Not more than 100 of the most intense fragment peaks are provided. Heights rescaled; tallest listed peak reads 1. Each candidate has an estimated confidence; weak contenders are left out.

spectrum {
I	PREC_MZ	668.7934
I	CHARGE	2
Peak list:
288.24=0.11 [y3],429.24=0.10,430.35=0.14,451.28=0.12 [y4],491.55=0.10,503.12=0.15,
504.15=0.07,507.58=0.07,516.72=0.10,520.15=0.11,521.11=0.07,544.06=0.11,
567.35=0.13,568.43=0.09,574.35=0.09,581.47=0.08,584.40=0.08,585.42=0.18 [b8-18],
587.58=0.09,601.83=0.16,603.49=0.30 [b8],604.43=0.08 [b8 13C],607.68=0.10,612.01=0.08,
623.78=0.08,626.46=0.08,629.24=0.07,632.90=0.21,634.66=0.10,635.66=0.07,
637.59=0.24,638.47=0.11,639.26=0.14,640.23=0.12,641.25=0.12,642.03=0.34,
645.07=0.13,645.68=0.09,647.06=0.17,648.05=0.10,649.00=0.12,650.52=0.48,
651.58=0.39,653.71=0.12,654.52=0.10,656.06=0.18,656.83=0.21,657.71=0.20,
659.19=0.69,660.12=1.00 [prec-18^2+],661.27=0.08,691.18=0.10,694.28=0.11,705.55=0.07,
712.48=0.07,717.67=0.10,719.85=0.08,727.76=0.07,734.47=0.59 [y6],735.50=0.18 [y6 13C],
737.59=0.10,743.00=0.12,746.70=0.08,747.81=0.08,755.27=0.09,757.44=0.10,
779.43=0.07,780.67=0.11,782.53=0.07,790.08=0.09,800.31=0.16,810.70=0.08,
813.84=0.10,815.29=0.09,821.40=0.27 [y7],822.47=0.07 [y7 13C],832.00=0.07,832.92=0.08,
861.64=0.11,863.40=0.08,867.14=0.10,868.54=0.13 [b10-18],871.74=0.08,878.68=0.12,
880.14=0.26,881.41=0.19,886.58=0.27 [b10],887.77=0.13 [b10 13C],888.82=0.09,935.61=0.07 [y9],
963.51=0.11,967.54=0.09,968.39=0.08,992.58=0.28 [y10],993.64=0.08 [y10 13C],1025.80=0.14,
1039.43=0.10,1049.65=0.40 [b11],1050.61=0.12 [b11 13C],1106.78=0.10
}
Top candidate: ASSVGGGSPWYGPD
Certainty: 0.99
Mods: none; Molecular formula: C59H81N15O21; Precursor mass error: -0.7 ppm; Backbone bonds with an ion: 6 of 13; Residues the ladder does not order: A1-V4, P9-W10, G12-D14

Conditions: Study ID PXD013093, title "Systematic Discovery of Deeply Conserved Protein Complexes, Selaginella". The sample under study is from Selaginella moellendorffii. Conditions of this sample: run type: fraction series; material: green tissue; extract: native protein extract, size exclusion chromatography; fraction: SEC fraction 04. The protease used was trypsin. Instrument = Orbitrap Fusion Lumos. Fragment tolerance: 0.5 m/z.